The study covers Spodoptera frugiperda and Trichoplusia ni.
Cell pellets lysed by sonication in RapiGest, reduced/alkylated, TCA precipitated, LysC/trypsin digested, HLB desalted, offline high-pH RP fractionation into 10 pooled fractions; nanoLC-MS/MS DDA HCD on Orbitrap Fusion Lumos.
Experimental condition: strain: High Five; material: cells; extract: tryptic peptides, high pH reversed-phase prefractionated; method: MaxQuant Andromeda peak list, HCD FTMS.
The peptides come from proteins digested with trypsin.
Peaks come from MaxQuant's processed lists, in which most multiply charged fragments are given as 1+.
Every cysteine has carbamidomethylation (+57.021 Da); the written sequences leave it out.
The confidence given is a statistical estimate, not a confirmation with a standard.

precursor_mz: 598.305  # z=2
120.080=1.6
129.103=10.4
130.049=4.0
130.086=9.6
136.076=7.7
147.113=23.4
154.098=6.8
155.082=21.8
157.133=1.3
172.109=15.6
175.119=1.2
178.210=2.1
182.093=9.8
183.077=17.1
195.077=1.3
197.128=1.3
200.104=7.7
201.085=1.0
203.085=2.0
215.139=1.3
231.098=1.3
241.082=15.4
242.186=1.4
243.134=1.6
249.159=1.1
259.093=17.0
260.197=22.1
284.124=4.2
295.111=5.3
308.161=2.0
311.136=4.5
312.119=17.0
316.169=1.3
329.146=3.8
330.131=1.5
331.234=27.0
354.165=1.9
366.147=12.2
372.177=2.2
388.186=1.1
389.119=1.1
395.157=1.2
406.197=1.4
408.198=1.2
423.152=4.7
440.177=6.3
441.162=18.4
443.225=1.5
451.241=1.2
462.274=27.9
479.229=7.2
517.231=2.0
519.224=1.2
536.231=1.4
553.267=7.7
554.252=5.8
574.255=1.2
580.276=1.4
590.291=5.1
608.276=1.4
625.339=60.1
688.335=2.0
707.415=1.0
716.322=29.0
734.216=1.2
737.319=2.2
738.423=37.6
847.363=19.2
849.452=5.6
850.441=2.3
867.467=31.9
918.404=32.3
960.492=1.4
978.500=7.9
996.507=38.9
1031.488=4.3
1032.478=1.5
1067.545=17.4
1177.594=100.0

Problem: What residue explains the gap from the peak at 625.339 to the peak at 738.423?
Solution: Observed 113.084, residue mass 113.084, matched to leucine or isoleucine (L/I).

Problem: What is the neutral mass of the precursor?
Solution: 1194.595 Da, from (m/z − 1.00728) × 2.

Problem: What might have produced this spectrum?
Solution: QAEELYMALK
Probability: 0.99
Other candidates: none found

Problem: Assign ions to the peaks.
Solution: 625.34 y5, 996.51 y8, 738.42 y6, 918.40 b8-H2O, 867.47 y7, 716.32 b6-H2O, 462.27 y4, 331.23 y3, 147.11 y1, 260.20 y2, 847.36 b7-H2O, 441.16 b4-NH3, 1067.55 y9, 183.08 b2-NH3, 259.09 int. EE, 312.12 b3-NH3, 172.11 a2, 241.08 int. EE-H2O, 366.15 int. YMA, 129.10 y1-H2O, 182.09 b2-H2O, 130.09 y1-NH3, 978.50 y8-H2O, 136.08 Imm-Y, 553.27 b5-H2O, 200.10 b2, 440.18 b4-H2O, 554.25 b5-NH3, 849.45 y7-H2O, 295.11 int. YM, 311.14 b3-H2O, 1031.49 b9-H2O, 329.15 b3, 850.44 y7-NH3, 372.18 int. EEL, 203.09 int. MA, 354.17 int. EEL-H2O, 243.13 int. EL, 1032.48 b9-NH3, 330.13 int. AEE, 242.19 y2-H2O, 406.20 int. ELY, 316.17 int. MAL, 231.10 int. EE-CO, 215.14 int. EL-CO, 408.20 int. LYM, 388.19 int. ELY-H2O

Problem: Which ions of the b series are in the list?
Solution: b2 and b3.

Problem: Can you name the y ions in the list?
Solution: y1, y2, y3, y4, y5, y6, y7, y8 and y9.